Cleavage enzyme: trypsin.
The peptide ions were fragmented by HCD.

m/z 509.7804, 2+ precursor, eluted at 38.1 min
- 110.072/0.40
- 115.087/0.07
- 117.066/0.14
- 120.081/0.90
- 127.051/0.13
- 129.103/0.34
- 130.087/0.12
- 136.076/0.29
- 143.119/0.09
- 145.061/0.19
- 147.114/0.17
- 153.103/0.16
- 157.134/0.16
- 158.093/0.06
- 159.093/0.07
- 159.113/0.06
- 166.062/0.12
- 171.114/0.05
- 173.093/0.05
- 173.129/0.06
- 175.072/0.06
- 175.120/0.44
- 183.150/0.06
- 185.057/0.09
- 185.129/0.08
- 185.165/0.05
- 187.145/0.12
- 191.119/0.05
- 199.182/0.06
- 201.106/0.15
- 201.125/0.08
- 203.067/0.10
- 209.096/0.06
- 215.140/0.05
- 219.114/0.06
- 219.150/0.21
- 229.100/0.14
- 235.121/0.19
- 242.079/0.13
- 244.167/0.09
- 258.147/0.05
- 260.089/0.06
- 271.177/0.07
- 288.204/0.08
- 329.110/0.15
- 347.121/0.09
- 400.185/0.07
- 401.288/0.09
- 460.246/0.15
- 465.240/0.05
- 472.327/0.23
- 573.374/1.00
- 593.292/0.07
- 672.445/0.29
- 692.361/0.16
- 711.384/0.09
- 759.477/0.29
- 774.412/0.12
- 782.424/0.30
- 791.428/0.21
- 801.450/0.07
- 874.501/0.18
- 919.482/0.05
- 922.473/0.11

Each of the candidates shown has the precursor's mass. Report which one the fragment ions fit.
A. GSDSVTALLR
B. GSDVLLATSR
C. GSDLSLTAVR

GSDSVTALLR, option A. Matched b and y ion counts: 11 for A, 5 for B and 5 for C.

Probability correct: 99%
Peak labels: y1 = 175.120, y2 = 288.204, y3 = 401.288, y4 = 472.327, y5 = 573.374, y6 = 672.445, y7 = 759.477, y8 = 874.501, b2 = 145.061, b3 = 260.089, b4 = 347.121, y1-17 = 158.093, y2-17 = 271.177, b2-18 = 127.051, b3-18 = 242.079, b4-18 = 329.110, a2 = 117.066